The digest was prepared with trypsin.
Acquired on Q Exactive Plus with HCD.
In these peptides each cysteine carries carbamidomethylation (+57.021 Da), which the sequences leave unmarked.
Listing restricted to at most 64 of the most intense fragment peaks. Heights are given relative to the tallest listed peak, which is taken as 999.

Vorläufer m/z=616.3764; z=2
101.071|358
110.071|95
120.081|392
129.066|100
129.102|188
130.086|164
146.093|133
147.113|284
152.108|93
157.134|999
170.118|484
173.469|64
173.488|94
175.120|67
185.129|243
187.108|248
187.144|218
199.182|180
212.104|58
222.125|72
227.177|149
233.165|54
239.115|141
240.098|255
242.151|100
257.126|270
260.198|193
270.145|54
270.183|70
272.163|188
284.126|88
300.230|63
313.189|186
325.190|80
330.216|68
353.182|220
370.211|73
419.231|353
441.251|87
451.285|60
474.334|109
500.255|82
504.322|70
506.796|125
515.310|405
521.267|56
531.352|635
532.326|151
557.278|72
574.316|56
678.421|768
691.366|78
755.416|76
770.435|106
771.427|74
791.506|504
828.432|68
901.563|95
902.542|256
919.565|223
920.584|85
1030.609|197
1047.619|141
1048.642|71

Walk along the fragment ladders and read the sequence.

For the precursor at m/z 616.3764 in charge state 2+, the neutral mass is 1230.738 Da.

y ions, from the C-terminus, starting at water plus a proton (19.018):
y1 147.113: +128.095 = K
y2 260.198: +113.085 = L/I
y(n) 474.334: +214.136 = possibly L/I + T (order not shown)
y(n) 531.352: +57.018 = G
y(n) 678.421: +147.069 = F
y(n) 791.506: +113.085 = L/I
y(n) 919.565: +128.059 = Q
y(n) 1047.619: +128.054 = Q
Interval from the last y ion to the full peptide (MH+): 184.13 = possibly A + L/I (order not shown)

The b series is read from the N-terminus and starts from a proton (1.007):
b2 185.129: +184.122 = possibly A + L/I (order not shown)
b3 313.189: +128.060 = Q
b4 441.251: +128.062 = Q

Result: [gap 184.122]QQLFG[gap 214.136]LK, incomplete where a mass is shown. I and L are not distinguished.

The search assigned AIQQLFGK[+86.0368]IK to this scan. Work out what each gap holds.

184.122 = AI (calculated 184.121)
214.136 = K[+86.0368] (calculated 214.132)
Peptide mass: 1230.734 Da (calculated).

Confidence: 0.90
Explained peaks:
101.07  Q immonium
120.08  F immonium
129.10  y1-18
130.09  y1-17
147.11  y1
157.13  a2
185.13  b2
242.15  internal IQ
257.13  internal QQ
260.20  y2
272.16  internal GK[+86.0368]
313.19  b3
370.21  internal IQQ
419.23  internal FGK[+86.0368]
441.25  b4
474.33  y3
531.35  y4
678.42  y5
791.51  y6
902.54  y7-17
919.57  y7
1047.62  y8